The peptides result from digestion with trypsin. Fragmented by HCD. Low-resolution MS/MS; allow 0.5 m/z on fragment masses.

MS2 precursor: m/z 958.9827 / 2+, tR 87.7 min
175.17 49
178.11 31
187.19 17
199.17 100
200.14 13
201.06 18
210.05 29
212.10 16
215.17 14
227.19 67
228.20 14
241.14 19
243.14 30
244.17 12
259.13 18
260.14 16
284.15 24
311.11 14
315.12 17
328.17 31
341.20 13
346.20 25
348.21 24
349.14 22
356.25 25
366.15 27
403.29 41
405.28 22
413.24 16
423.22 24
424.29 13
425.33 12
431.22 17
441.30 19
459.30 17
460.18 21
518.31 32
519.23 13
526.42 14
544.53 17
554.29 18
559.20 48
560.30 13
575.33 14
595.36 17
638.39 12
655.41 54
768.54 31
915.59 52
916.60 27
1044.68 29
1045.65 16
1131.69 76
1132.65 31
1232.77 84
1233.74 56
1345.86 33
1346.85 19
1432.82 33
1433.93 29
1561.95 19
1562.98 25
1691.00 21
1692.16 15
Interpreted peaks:
175.17 → y1 +R
403.29 → y3 +ID
518.31 → y4 +D
655.41 → y5 +H
768.54 → y6 +I
915.59 → y7 +F
1044.68 → y8 +E
1131.69 → y9 +S
1232.77 → y10 +T
1345.86 → y11 +L
1432.82 → y12 +S
1561.95 → y13 +E
1691.00 → y14 +E
227.19 → b2 +LI
356.25 → b3 +E
638.39 → y5-NH3
554.29 → b5-H2O
199.17 → a2
328.17 → a3
544.53 → a5
519.23 → y4+i
916.60 → y7+i
1045.65 → y8+i
1132.65 → y9+i
1233.74 → y10+i
1346.85 → y11+i
1433.93 → y12+i
1692.16 → y14+i
Sequence: LIEESLTSEFIHDIDR (99%)
Formula: C84H133N21O30 | Calculated mass: 1915.9527 Da | Intensity explained: 59% | Bonds covered: 13 of 15 | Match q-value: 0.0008 | Observed mass: 1915.951 Da | Peptide ends: one end was not made by the enzyme | Order not shown by the fragments: I14-D15